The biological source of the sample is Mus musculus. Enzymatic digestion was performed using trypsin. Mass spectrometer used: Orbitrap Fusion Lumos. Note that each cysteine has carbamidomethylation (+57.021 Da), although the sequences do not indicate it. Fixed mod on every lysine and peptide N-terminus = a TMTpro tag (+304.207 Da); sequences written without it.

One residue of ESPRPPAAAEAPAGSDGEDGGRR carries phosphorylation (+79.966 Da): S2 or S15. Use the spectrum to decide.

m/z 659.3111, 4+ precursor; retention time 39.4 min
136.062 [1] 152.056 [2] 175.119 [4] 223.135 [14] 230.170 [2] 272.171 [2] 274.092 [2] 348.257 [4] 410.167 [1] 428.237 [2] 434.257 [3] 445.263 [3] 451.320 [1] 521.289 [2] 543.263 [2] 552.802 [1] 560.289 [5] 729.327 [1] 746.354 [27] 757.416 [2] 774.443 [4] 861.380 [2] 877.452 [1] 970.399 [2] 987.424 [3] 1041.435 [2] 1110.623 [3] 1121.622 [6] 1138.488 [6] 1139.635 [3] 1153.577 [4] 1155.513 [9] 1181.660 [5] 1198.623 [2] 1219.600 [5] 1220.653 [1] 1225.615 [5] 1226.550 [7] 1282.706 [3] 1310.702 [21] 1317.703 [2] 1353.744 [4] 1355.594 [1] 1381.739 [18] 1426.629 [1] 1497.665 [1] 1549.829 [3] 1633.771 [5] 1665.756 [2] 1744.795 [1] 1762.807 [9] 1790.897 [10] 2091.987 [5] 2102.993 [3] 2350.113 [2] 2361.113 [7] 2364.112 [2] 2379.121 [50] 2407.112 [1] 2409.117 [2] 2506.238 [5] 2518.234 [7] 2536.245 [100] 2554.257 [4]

The signal assigned to b9 at 1181.660, b10 at 1310.702 and b11 at 1381.739 is compatible with S15 and not with S2. The modification resides on S15; written in full, ESPRPPAAAEAPAGS(ph)DGEDGGRR.

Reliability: secure
Ion assignments:
m/z 175.12: y1
m/z 223.14: y4^2+
m/z 428.24: y4-17
m/z 434.26: b1
m/z 445.26: y4
m/z 521.29: b2
m/z 543.26: y5-17
m/z 560.29: y5
m/z 729.33: y7-17
m/z 746.35: y7
m/z 757.42: b4-17
m/z 774.44: b4
m/z 861.38: y8
m/z 987.42: y10-98
m/z 1110.62: b8
m/z 1155.51: y12-98
m/z 1181.66: b9
m/z 1226.55: y13-98
m/z 1282.71: a10
m/z 1310.70: b10
m/z 1353.74: a11
m/z 1355.59: y14-98
m/z 1381.74: b11
m/z 1426.63: y15-98
m/z 1497.67: y16-98
m/z 1549.83: b13
m/z 1665.76: y18-98
m/z 1762.81: y19-98
m/z 1790.90: b16-98
m/z 2091.99: b19-98
m/z 2102.99: y22-98